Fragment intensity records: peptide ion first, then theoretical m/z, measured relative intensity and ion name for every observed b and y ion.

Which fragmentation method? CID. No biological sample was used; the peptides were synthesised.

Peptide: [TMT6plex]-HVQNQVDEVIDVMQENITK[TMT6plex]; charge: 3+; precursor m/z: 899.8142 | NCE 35
367.23,0.033 "b1"
376.28,0.400 "y1"
418.73,0.033 "b5^2"
468.27,0.017 "b6^2"
477.32,0.700 "y2"
525.78,0.033 "b7^2"
546.80,0.217 "y7^2"
590.41,0.317 "y3"
594.36,0.017 "b3"
596.33,0.067 "y8^2"
639.84,0.250 "b9^2"
653.85,0.017 "y9^2"
696.38,0.117 "b10^2"
704.45,0.350 "y4"
708.40,0.033 "b4"
710.39,0.033 "y10^2"
753.89,0.583 "b11^2"
759.92,0.133 "y11^2"
803.43,0.433 "b12^2"
824.44,0.117 "y12^2"
833.49,0.333 "y5"
836.46,0.083 "b5"
881.96,0.300 "y13^2"
931.49,0.033 "y14^2"
932.97,0.300 "b14^2"
935.53,0.067 "b6"
961.55,0.250 "y6"
995.52,0.017 "y15^2"
997.50,0.733 "b15^2"
1050.55,0.050 "b7"
1052.54,0.017 "y16^2"
1054.52,0.250 "b16^2"
1092.59,0.317 "y7"
1111.06,1.000 "b17^2"
1116.57,0.033 "y17^2"
1161.58,0.433 "b18^2"
1179.60,0.033 "b8"
1191.66,0.050 "y8"
1278.66,0.050 "b9"
1306.69,0.083 "y9"
1391.75,0.050 "b10"
1419.77,0.033 "y10"
1506.78,0.033 "b11"
1605.84,0.050 "b12"
1736.88,0.033 "b13"

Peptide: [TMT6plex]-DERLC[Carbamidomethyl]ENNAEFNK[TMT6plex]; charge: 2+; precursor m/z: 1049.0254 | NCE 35
345.20,0.020 "b1"
376.28,0.020 "y1"
490.32,0.030 "y2"
630.34,0.010 "b3"
637.39,0.080 "y3"
730.84,0.010 "b10^2"
766.43,0.030 "y4"
812.41,0.060 "y11^2"
837.47,0.030 "y5"
861.39,0.020 "b12^2"
876.93,1.000 "y12^2"
951.51,0.020 "y6"
1032.50,0.050 "b6"
1065.55,0.040 "y7"
1146.54,0.010 "b7"
1260.58,0.010 "b8"
1331.62,0.010 "b9"
1354.63,0.020 "y9"
1460.66,0.040 "b10"
1467.71,0.020 "y10"
1607.73,0.010 "b11"
1721.78,0.020 "b12"
1752.85,0.010 "y12"

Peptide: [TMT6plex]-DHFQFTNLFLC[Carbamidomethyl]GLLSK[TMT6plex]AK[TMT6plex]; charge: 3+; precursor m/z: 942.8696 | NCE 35
345.20,0.231 "b1"
376.28,0.500 "y1"
379.20,0.038 "b4^2"
402.79,0.038 "y3^2"
446.31,0.115 "y4^2"
447.31,0.231 "y2"
482.26,0.192 "b2"
502.85,0.192 "y5^2"
560.27,0.385 "b7^2"
587.90,0.192 "y7^2"
616.82,0.577 "b8^2"
629.32,0.231 "b3"
667.92,0.346 "y8^2"
690.35,0.385 "b9^2"
724.46,0.115 "y9^2"
746.89,0.077 "b10^2"
757.38,0.308 "b4"
797.99,0.231 "y10^2"
804.57,0.269 "y3"
826.91,0.154 "b11^2"
854.53,0.269 "y11^2"
855.42,0.231 "b12^2"
891.60,0.769 "y4"
904.45,0.308 "b5"
911.55,0.808 "y12^2"
962.08,0.231 "y13^2"
968.50,0.115 "b14^2"
1004.69,0.423 "y5"
1005.50,0.154 "b6"
1012.02,0.038 "b15^2"
1035.61,0.346 "y14^2"
1117.77,0.115 "y6"
1119.54,0.077 "b7"
1173.18,0.308 "y16^2"
1174.79,0.308 "y7"
1190.65,0.385 "b16^2"
1226.17,0.346 "b17^2"
1232.63,0.192 "b8"
1241.71,0.923 "y17^2"
1334.82,1.000 "y8"
1379.69,0.115 "b9"
1447.91,0.192 "y9"
1492.78,0.154 "b10"
1594.98,0.115 "y10"
1652.81,0.038 "b11"
1709.83,0.077 "b12"
1822.91,0.077 "b13"

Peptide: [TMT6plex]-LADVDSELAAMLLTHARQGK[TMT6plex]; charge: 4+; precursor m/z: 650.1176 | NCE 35
217.15,0.010 "y2^2"
343.25,0.030 "b1"
359.23,0.050 "y4^2"
376.28,0.100 "y1"
380.57,0.010 "y8^3"
394.75,0.110 "y5^2"
414.29,0.020 "b2"
418.26,0.050 "y9^3"
433.30,0.030 "y2"
461.94,0.050 "y10^3"
463.28,0.250 "y6^2"
485.62,0.040 "y11^3"
509.30,0.070 "y12^3"
513.80,0.470 "y7^2"
529.32,0.090 "b3"
546.99,0.130 "y13^3"
561.36,0.090 "y3"
570.35,0.450 "y8^2"
590.01,0.040 "y14^3"
619.02,0.140 "y15^3"
626.89,0.750 "y9^2"
628.39,0.340 "b4"
657.36,0.020 "y16^3"
679.70,0.080 "b17^3"
690.38,0.060 "y17^3"
692.41,0.780 "y10^2"
717.46,0.030 "y4"
722.39,0.040 "b18^3"
727.93,1.000 "y11^2"
728.73,0.280 "y18^3"
741.40,0.040 "b19^3"
743.41,0.200 "b5"
752.41,0.070 "y19^3"
763.45,0.860 "y12^2"
788.49,0.030 "y5"
819.99,0.200 "y13^2"
830.45,0.080 "b6"
884.51,0.050 "y14^2"
905.48,0.020 "b15^2"
925.55,0.010 "y6"
928.02,0.010 "y15^2"
941.00,0.050 "b16^2"
959.49,0.460 "b7"
985.54,0.020 "y16^2"
1072.57,0.040 "b8"
1143.61,0.050 "b9"
1214.65,0.030 "b10"

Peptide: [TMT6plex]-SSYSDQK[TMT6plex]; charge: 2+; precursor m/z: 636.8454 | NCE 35
317.20,0.070 "b1"
376.28,0.210 "y1"
404.23,0.040 "b2"
435.23,0.030 "y5^2"
504.33,0.860 "y2"
567.30,0.060 "b3"
619.36,0.540 "y3"
654.33,0.040 "b4"
706.39,0.100 "y4"
769.36,1.000 "b5"
869.46,0.070 "y5"
897.42,0.070 "b6"
956.49,0.130 "y6"